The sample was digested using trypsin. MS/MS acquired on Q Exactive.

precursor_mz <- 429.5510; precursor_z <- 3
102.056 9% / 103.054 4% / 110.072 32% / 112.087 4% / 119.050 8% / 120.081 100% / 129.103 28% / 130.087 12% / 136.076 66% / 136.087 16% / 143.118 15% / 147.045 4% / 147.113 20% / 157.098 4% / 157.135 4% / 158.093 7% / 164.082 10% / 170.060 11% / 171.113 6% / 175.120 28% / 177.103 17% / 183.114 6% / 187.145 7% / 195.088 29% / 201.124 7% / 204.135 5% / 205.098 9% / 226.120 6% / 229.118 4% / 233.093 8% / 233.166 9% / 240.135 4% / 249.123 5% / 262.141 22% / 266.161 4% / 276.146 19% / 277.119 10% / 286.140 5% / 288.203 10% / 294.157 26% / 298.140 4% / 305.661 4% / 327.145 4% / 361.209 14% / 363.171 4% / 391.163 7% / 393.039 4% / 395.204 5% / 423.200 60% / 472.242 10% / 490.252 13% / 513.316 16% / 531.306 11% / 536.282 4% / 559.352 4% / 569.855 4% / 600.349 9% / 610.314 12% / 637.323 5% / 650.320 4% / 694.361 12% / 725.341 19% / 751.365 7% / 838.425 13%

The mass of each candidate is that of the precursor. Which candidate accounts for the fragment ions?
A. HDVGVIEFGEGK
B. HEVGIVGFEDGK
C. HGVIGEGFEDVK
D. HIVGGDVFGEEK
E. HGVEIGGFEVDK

(E)
b and y ions that find a matching peak: 3 for A, 6 for B, 7 for C, 1 for D and 10 for E.

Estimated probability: 99%
Matched peaks: 102.06 -> immonium E, 110.07 -> immonium H, 120.08 -> immonium F, 129.10 -> y1-H2O, 130.09 -> y1-NH3, 143.12 -> internal-IG-CO, 147.11 -> y1, 157.10 -> internal-GV, 171.11 -> internal-IG, 177.10 -> internal-GF-CO, 195.09 -> b2, 201.12 -> internal-VE-CO, 205.10 -> internal-GF, 229.12 -> internal-VE, 249.12 -> internal-FE-CO, 262.14 -> y2, 266.16 -> a3, 276.15 -> b3-H2O, 277.12 -> internal-FE, 286.14 -> internal-GVE, 294.16 -> b3, 361.21 -> y3, 391.16 -> internal-GGFE, 395.20 -> a4, 423.20 -> b4, 472.24 -> y4-H2O, 490.25 -> y4, 536.28 -> b5, 637.32 -> y5, 751.37 -> y7